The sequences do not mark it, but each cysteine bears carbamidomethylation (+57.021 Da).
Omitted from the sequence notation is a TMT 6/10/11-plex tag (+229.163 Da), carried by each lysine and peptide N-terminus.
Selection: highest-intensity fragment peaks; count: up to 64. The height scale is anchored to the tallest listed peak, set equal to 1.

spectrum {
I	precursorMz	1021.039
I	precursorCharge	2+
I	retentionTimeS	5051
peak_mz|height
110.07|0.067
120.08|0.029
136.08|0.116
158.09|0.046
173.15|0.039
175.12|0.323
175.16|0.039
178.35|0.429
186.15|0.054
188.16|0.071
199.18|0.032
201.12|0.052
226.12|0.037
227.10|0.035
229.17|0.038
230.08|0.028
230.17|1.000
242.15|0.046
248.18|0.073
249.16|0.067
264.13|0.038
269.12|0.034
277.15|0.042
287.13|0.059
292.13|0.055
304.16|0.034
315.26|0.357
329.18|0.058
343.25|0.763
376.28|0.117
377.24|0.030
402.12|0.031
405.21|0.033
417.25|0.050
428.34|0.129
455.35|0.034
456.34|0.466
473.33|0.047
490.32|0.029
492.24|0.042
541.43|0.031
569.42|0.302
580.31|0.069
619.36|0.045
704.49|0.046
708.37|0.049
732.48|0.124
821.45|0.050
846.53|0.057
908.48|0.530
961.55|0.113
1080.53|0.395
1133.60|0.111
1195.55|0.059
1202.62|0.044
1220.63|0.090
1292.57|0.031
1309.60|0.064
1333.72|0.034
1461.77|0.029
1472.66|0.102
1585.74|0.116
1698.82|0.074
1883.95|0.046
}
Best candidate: LILYNDGDSLQYIER
Probability: 0.99
Monoisotopic mass: 2040.0731 Da; Cleavages seen: 13 of 14; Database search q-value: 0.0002; Residues the ladder does not order: G7-D8
Fragment ions:
imm. Y: 136.08
y1-17: 158.09
y1: 175.12
SL internal: 201.12
ND internal: 230.08
tag ion: 230.17
LQ internal: 242.15
LY-28 internal: 249.16
QY-28 internal: 264.13
LY internal: 277.15
y2-17: 287.13
QY internal: 292.13
y2: 304.16
a1: 315.26
SLQ internal: 329.18
b1: 343.25
NDGD internal: 402.12
LQY internal: 405.21
y3: 417.25
a2: 428.34
b2: 456.34
SLQY internal: 492.24
a3: 541.43
b3: 569.42
y4: 580.31
a4: 704.49
y5: 708.37
b4: 732.48
y6: 821.45
b5: 846.53
y7: 908.48
b6: 961.55
y9: 1080.53
b8: 1133.60
y10: 1195.55
b9-18: 1202.62
b9: 1220.63
y11-17: 1292.57
y11: 1309.60
b10: 1333.72
b11: 1461.77
y12: 1472.66
y13: 1585.74
y14: 1698.82

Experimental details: The study's record names Homo sapiens and Mus musculus. Proteolysis was carried out with trypsin. The mass spectrometer used was LTQ Orbitrap, with HCD as the fragmentation method.